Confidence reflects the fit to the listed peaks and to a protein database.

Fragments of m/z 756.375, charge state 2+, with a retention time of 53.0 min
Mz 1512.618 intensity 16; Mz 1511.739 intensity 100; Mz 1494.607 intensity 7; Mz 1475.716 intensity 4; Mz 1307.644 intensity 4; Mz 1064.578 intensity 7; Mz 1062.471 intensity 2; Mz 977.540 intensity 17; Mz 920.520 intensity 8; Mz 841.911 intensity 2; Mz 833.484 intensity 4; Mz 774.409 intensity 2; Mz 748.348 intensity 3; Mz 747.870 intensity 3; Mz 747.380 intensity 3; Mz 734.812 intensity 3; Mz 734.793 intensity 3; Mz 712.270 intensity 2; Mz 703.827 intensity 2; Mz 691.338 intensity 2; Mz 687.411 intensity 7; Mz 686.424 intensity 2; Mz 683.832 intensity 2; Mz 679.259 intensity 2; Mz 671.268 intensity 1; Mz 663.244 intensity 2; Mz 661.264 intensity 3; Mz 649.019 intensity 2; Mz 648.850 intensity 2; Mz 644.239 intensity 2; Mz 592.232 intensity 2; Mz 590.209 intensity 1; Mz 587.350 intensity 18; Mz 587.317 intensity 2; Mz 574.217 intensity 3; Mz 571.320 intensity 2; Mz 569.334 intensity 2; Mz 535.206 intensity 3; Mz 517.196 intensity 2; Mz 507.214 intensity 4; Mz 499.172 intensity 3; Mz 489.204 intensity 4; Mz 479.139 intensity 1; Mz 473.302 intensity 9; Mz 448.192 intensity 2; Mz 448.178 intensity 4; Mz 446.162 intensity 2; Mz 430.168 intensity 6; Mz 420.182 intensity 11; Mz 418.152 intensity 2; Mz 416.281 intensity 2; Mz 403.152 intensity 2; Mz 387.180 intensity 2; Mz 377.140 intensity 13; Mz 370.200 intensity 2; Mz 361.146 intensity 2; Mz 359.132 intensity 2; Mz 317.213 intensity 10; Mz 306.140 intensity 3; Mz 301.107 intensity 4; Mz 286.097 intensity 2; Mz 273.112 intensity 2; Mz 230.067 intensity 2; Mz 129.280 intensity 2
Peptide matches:
* FGGDASGSFVNGVLGK, probability 0.99
Molecular formula: C67H102N18O22
Monoisotopic mass: 1510.7416 Da
Share of listed intensity explained: 70%
Backbone bonds with an ion: 11 of 15
Stretches of unproven order: F1-G2, G3-D4, L14-K16
What each peak is: 317.213: y(3), 359.132: b(4)-H2O, 377.140: b(4), 416.281: y(4), 420.182: a(5), 430.168: b(5)-H2O, 448.178: b(5), 473.302: y(5), 507.214: a(6), 517.196: b(6)-H2O, 535.206: b(6), 574.217: b(7)-H2O, 587.350: y(6), 592.232: b(7), 661.264: b(8)-H2O, 679.259: b(8), 686.424: y(7), 747.380: prec-H2O^2, 747.870: prec-NH3^2, 833.484: y(8), 920.520: y(9), 977.540: y(10), 1064.578: y(11), 1307.644: y(14), 1511.739: prec

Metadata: Proteins were cut into peptides with trypsin.